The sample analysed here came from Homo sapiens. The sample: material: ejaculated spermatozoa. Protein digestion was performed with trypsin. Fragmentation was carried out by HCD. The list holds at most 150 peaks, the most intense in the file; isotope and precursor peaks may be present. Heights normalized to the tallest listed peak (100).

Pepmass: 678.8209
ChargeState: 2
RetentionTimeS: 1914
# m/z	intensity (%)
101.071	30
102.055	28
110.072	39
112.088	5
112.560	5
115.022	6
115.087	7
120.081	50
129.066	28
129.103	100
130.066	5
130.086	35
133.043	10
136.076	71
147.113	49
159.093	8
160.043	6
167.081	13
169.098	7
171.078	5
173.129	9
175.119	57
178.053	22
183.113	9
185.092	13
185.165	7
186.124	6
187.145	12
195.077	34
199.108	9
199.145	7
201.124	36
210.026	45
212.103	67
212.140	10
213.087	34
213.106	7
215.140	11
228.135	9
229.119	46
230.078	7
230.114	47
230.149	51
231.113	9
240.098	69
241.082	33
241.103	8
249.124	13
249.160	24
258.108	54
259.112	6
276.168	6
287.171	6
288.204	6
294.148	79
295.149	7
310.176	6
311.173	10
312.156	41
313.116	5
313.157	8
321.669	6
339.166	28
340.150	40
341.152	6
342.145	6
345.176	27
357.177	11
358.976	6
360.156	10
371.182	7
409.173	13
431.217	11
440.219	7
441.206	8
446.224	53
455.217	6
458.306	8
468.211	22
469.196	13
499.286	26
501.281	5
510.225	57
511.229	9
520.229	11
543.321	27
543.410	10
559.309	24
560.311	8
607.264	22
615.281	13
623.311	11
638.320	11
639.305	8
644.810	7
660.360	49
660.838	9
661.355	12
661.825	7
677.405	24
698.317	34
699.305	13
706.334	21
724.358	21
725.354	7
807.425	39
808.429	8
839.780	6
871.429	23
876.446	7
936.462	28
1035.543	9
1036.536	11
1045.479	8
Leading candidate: QEVEFTITDM[Oxidation]K, probability 99%
Mods: oxidation on M10
Chemical formula: C58H93N13O22S
Theoretical neutral mass: 1355.6279 Da
Precursor error: -0.5 ppm
Intensity explained: 54%
Bonds covered: 9 of 10
From protein: Cilia- and flagella-associated protein 65 (CFAP65, Q6ZU64)
Residues: 1546-1556
Taxon: Homo sapiens
Precursor neutral mass: 1355.627 Da
Stretches of unproven order: Q1-E2
Interpreted peaks: 147.11 y1, 294.15 y2, 409.17 y3, 510.23 y4, 623.31 y5, 312.16 y5++, 724.36 y6, 871.43 y7, 258.11 b2, 357.18 b3, 129.10 y1-H2O, 130.09 y1-NH3, 230.15 y2-CH4SO, 345.18 y3-CH4SO, 446.22 y4-CH4SO, 559.31 y5-CH4SO, 660.36 y6-CH4SO, 706.33 y6-H2O, 807.43 y7-CH4SO, 936.46 y8-CH4SO, 1035.54 y9-CH4SO, 240.10 b2-H2O, 241.08 b2-NH3, 339.17 b3-H2O, 340.15 b3-NH3, 468.21 b4-H2O, 469.20 b4-NH3, 615.28 b5-H2O, 1045.48 b9-H2O, 101.07 a1, 230.11 a2, 431.22 int. TITD, 102.06 imm. E, 120.08 imm. F, 241.10 b2-H2O iso1, 259.11 b2 iso1, 295.15 y2 iso1, 341.15 b3-NH3 iso1, 511.23 y4 iso1, 560.31 y5-CH4SO iso1, 725.35 y6 iso1, 808.43 y7-CH4SO iso1